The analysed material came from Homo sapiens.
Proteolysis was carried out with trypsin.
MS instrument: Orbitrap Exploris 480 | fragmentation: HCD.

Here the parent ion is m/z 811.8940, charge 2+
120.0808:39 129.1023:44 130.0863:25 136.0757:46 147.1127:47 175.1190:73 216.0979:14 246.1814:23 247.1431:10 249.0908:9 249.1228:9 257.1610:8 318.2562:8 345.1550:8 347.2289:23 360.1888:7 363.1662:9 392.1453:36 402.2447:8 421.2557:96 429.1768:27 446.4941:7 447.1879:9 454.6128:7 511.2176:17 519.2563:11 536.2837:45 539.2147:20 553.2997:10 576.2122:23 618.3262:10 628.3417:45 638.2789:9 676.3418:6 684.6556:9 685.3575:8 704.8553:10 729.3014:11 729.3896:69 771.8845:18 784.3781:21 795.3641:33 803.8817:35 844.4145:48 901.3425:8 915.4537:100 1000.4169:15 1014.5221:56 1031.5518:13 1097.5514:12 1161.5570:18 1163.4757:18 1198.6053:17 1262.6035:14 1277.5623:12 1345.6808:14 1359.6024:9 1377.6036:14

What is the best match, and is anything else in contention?
GSAGDGFHGDVYLTVK
Assignment confidence: very high

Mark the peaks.
1014.5221 is y9-NH3; 147.1127 is y1; 136.0757 is Imm-Y; 129.1023 is y1-H2O; 120.0808 is Imm-F; 130.0863 is y1-NH3; 347.2289 is y3; 246.1814 is y2; 1163.4757 is b12; 1000.4169 is b11; 1377.6036 is b14; 216.0979 is b3; 1031.5518 is y9; 729.3014 is b8; 618.3262 is y11²⁺; 1359.6024 is b14-H2O; 901.3425 is b10

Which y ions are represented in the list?
y1, y2, y3, y9 and y11.

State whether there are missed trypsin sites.
None present.

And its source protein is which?
DNA ligase 3 (LIG3, P49916), residues 293 to 308.

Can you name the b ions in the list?
b3, b8, b10, b11, b12 and b14.